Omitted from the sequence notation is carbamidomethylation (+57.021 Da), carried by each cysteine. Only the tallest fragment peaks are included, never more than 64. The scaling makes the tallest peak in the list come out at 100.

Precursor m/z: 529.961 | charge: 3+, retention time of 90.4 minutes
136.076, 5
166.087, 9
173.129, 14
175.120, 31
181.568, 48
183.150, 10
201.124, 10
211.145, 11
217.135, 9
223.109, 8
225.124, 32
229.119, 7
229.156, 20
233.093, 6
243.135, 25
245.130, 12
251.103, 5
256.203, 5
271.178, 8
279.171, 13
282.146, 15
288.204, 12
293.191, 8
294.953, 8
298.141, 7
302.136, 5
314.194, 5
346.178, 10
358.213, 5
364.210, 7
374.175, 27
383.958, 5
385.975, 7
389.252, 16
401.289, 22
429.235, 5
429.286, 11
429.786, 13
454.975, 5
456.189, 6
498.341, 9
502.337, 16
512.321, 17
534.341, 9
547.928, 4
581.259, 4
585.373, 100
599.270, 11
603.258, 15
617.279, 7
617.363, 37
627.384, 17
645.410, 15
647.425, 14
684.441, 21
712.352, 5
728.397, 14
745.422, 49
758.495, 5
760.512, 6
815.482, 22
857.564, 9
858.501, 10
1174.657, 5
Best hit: LDSVDSLLQDITLR (very strong, 99%)
Elemental formula: C68H118N18O25 | Monoisotopic mass: 1586.8516 Da | Matched intensity: 28% | Protein match: DNA mismatch repair protein MSH6 (MSH6, Q03834) | Location: 673-686 | Species: Saccharomyces cerevisiae | Stretches of unproven order: L1-D2, S3-S6
Interpreted peaks:
175.120	y(1)
288.204	y(2)
389.252	y(3)
502.337	y(4)
617.363	y(5)
745.422	y(6)
858.501	y(7)
229.119	b(2)
617.279	b(6)
271.178	y(2)-NH3
728.397	y(6)-NH3
364.210	y(6)-H2O^2
298.141	b(3)-H2O
599.270	b(6)-H2O
712.352	b(7)-H2O
201.124	a(2)
302.136	internal DSV
429.235	internal DSLL

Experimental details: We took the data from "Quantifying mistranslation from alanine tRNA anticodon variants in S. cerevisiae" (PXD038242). The sample material stems from Saccharomyces cerevisiae. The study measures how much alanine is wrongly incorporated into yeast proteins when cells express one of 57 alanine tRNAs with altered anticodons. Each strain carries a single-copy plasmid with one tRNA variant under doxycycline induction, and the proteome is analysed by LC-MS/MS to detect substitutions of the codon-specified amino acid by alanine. Recorded for this sample: material: cells; medium: medium lacking leucine and uracil. Enzyme used for proteolysis: trypsin. Recorded with HCD fragmentation (instrument: Orbitrap Eclipse).